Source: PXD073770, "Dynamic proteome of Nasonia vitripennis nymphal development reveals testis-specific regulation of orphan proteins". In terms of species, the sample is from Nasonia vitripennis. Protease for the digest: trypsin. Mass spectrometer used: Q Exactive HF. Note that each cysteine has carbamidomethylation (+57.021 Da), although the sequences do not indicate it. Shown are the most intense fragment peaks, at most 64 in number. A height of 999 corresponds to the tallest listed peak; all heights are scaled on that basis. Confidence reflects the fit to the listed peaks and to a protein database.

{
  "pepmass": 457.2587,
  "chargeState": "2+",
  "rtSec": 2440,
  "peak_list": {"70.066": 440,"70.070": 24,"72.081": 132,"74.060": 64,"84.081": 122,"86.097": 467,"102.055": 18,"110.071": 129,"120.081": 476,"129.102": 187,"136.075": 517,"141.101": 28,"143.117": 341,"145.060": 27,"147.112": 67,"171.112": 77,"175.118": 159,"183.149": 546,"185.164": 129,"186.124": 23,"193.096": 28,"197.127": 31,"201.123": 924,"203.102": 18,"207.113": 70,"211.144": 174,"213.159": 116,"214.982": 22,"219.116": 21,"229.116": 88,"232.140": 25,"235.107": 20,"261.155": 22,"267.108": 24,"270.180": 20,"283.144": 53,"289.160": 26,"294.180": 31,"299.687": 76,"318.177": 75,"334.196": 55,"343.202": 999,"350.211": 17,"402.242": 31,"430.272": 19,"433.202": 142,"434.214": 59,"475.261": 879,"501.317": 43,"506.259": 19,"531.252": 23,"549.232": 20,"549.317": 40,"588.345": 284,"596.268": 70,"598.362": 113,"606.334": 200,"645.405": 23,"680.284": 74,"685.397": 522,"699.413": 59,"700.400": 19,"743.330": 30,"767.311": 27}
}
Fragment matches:
| m/z | ion |
|---|---|
| 175.12 | y1 +R |
| 475.26 | y4 +SNV |
| 588.35 | y5 +I |
| 685.40 | y6 +P |
| 343.20 | y6²⁺ |
| 229.12 | b2 +DI |
| 334.20 | y6-H2O²⁺ |
| 201.12 | a2 |
| 183.15 | int IP-CO |
| 211.14 | int IP |
| 70.07 | P immonium |
| 72.08 | V immonium |
| 86.10 | L/I immonium |
Possible peptides:
1. DIPISNVR 0.85
Mods: none; Precursor error: -0.0 ppm; Bond coverage: 4 of 7; Precursor neutral mass: 912.503 Da; Residues whose order the peaks leave open: D1-I2, S5-V7